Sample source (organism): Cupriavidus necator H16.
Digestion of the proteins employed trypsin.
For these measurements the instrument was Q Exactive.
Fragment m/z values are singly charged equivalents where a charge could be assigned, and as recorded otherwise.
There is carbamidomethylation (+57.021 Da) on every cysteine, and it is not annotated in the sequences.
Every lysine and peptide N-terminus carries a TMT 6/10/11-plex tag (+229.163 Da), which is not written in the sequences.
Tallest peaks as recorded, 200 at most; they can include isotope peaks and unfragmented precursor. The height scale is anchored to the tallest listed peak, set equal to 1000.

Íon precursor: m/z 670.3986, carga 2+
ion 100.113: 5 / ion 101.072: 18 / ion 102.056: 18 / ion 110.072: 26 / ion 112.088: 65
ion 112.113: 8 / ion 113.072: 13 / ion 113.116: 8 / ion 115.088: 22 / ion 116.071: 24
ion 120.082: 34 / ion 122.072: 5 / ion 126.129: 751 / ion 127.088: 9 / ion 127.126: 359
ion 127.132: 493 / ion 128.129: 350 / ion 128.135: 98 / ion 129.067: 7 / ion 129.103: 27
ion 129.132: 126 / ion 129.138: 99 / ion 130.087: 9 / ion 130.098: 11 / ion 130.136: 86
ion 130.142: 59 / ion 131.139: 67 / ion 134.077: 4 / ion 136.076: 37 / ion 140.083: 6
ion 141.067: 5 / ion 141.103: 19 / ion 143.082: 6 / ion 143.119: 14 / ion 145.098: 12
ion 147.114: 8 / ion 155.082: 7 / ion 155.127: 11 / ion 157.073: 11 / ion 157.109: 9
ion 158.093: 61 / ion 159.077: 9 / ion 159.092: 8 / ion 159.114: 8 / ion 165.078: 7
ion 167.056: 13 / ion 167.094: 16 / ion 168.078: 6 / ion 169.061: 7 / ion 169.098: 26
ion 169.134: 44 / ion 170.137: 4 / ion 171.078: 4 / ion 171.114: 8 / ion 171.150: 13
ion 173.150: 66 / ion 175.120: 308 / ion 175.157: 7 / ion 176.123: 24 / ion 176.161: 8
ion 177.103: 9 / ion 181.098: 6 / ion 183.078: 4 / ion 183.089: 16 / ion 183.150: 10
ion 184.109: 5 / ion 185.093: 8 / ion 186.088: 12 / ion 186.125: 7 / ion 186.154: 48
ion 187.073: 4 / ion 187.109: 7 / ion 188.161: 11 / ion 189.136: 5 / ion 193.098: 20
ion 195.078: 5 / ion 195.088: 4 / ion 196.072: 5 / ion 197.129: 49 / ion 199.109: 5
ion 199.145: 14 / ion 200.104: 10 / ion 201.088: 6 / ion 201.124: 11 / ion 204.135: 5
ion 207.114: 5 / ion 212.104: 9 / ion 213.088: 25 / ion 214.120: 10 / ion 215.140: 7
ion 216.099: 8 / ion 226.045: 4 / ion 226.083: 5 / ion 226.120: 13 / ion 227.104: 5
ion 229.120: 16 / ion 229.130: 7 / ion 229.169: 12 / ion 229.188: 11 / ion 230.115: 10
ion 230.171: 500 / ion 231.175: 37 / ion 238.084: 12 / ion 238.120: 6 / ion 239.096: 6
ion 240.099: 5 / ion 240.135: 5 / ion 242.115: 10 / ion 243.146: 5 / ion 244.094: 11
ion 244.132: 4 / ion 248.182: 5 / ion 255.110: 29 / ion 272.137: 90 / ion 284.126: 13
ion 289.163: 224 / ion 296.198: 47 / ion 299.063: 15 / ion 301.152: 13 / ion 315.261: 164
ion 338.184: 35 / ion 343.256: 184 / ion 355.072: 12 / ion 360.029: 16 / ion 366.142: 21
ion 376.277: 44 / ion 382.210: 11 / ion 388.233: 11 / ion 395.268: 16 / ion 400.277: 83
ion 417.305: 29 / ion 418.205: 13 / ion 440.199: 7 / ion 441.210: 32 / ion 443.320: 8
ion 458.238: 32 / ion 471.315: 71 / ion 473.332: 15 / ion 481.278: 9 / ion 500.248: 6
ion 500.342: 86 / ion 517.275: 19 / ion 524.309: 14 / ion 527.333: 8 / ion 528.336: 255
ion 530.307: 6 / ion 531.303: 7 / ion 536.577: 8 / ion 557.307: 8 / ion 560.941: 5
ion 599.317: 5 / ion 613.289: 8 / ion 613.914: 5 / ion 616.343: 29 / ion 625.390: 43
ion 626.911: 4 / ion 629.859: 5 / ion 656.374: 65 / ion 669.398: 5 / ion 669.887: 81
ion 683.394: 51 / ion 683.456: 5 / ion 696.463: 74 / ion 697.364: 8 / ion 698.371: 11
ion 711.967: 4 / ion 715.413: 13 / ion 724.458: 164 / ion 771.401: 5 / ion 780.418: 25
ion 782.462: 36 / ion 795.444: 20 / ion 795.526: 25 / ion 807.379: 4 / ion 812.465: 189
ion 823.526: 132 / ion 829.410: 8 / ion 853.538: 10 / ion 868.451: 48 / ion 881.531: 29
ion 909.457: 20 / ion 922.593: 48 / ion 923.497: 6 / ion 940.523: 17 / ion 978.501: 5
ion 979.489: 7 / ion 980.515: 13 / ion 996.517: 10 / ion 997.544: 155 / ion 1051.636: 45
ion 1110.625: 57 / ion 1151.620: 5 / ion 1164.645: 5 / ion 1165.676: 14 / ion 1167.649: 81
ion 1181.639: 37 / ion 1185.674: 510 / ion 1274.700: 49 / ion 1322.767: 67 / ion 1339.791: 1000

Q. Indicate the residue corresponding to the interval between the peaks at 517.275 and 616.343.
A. The peaks are 99.068 apart, matching valine (V) with residue mass 99.068.

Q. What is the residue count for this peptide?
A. Its length is 10 residues.

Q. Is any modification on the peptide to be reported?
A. The answer is no.

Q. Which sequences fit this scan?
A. LGQPVVVENR, probability 0.95

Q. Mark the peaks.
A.
  1339.791 prec
  126.129 reporter
  230.171 cleaved tag
  127.132 reporter
  127.126 reporter
  128.129 reporter
  175.120 y(1)
  528.336 b(3)
  289.163 y(2)
  812.465 y(7)
  343.256 b(1)
  315.261 a(1)
  724.458 b(5)
  997.544 y(9)
  823.526 b(6)
  129.132 reporter
  129.138 reporter
  128.135 reporter
  272.137 y(2)-NH3
  130.136 reporter
  500.342 a(3)
  400.277 b(2)
  696.463 a(5)
  131.139 reporter
  112.088 imm. R-NH3
  158.093 y(1)-NH3
  130.142 reporter
  922.593 b(7)
  296.198 internal-PVV
  1051.636 b(8)
  625.390 b(4)
  231.175 cleaved tag 13C
  616.343 y(5)
  795.526 a(6)
  176.123 y(1) 13C
  795.444 y(7)-NH3
  517.275 y(4)
  101.072 imm. Q
  102.056 imm. E
  940.523 y(8)
  395.268 internal-PVVV
  524.309 internal-PVVVE
  1165.676 b(9)
  418.205 y(3)
  980.515 y(9)-NH3
  715.413 y(6)
  382.210 internal-GQPV
  157.109 y(1)-H2O
  500.248 y(4)-NH3
  923.497 y(8)-NH3
  599.317 y(5)-NH3

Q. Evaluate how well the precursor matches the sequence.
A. Theory gives m/z 670.3984; the error is then +0.3 ppm.